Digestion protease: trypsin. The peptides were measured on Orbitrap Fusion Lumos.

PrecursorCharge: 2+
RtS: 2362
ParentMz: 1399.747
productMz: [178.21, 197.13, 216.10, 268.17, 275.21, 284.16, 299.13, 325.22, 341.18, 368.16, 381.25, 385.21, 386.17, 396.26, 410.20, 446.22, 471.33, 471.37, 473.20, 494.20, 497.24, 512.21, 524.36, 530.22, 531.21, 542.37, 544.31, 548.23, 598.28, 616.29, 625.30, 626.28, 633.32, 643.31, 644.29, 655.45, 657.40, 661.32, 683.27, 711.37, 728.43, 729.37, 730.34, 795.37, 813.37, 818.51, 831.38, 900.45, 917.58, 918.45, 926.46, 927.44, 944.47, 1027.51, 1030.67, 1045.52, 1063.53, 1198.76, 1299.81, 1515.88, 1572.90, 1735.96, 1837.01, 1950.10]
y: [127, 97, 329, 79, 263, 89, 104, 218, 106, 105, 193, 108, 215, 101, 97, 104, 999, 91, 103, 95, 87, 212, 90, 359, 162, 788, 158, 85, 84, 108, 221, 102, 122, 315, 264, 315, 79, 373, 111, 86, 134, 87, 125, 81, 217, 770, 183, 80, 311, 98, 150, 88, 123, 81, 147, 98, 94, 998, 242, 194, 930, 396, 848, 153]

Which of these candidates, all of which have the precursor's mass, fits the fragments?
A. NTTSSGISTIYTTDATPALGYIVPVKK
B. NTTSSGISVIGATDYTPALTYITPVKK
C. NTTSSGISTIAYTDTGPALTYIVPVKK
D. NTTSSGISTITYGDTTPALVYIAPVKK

Option: D; peptide: NTTSSGISTITYGDTTPALVYIAPVKK. b and y ions matched in the spectrum: 8 for A, 5 for B, 7 for C and 18 for D.

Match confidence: 99%
Fragment ions:
275.21	y(2)+
471.33	y(4)+
542.37	y(5)+
655.45	y(6)+
818.51	y(7)+
917.58	y(8)+
1030.67	y(9)+
1198.76	y(11)+
1299.81	y(12)+
1515.88	y(14)+
1572.90	y(15)+
1735.96	y(16)+
1837.01	y(17)+
1950.10	y(18)+
216.10	b(2)+
548.23	b(6)+
661.32	b(7)+
1063.53	b(11)+
299.13	b(3)-H2O+
386.17	b(4)-H2O+
473.20	b(5)-H2O+
530.22	b(6)-H2O+
531.21	b(6)-NH3+
643.31	b(7)-H2O+
644.29	b(7)-NH3+
730.34	b(8)-H2O+
831.38	b(9)-H2O+
944.47	b(10)-H2O+
1045.52	b(11)-H2O+
633.32	a(7)+
197.13	internal PV
268.17	internal APV
325.22	internal PVK
381.25	internal PALV
396.26	internal APVK
544.31	internal PALVY
657.40	internal PALVYI